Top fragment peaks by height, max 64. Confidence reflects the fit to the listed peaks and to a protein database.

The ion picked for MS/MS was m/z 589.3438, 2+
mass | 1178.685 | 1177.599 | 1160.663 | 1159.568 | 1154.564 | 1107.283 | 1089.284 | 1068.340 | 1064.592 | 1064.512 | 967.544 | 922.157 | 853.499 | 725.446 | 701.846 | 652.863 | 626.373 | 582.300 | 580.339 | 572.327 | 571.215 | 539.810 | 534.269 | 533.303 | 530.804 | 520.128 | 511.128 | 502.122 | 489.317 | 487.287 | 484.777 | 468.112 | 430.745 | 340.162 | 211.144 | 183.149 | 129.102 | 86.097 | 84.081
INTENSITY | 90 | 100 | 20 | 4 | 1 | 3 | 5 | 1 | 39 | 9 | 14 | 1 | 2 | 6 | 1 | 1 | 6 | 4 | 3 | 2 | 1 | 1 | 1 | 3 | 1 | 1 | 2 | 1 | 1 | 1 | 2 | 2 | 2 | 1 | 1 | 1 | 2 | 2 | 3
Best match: LPNQVHRKSV (prob. 99%)
Molecular formula: C51H88N18O14; Monoisotopic mass: 1176.6727 Da; Explained intensity: 24%; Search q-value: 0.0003; Order not fixed by the main ion series: R7-K8
Assignments: {"y4": 489.32, "y5": 626.37, "y6": 725.45, "y7": 853.50, "y8": 967.54, "y9": 1064.59, "b2": 211.14, "b8^2": 487.29, "b9^2": 530.80, "a2": 183.15, "parent-H2O^2": 580.34, "int PNQ": 340.16, "K-NH3 immonium": 84.08, "L/I immonium": 86.10}

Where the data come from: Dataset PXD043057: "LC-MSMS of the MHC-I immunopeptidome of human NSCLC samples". Sample organism: Homo sapiens. Recorded for this sample: material: lung tumor tissue; clinical group: non-small cell lung carcinoma; extract: MHC class I immunoprecipitation (W6/32), eluted peptides. The peptides under study were measured in the absence of a protease digestion step. Which instrument? orbitrap.